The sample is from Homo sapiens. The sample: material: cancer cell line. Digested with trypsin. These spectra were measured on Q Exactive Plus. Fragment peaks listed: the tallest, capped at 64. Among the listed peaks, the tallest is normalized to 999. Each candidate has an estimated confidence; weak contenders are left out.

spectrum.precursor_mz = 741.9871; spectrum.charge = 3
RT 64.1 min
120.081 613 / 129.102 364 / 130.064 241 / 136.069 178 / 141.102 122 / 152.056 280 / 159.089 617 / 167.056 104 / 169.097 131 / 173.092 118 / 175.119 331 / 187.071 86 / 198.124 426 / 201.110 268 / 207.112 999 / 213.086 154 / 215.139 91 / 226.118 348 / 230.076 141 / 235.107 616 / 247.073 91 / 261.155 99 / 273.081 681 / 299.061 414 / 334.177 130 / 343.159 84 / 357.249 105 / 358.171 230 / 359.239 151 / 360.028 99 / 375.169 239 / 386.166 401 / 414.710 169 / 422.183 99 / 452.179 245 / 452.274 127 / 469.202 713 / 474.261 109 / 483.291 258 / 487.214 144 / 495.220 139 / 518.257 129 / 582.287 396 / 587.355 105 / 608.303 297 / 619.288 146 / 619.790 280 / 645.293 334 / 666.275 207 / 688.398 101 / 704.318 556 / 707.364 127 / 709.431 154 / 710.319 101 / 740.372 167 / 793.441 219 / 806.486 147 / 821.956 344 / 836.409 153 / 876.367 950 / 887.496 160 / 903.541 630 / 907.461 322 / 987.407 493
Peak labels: [(261.16, "y2+"), (518.26, "y4+"), (704.32, "y6+"), (876.37, "y8+"), (273.08, "b2+"), (386.17, "b3+"), (487.21, "b4+"), (129.10, "y1-H2O+"), (987.41, "y9-NH3+"), (469.20, "b4-H2O+"), (582.29, "b5-H2O+"), (358.17, "a3+"), (230.08, "internal GDG")]
Peptide: [Carbamyl]-DNLTLWTSDMQGDGEEQNK (40%)
Measured neutral mass: 2222.939 Da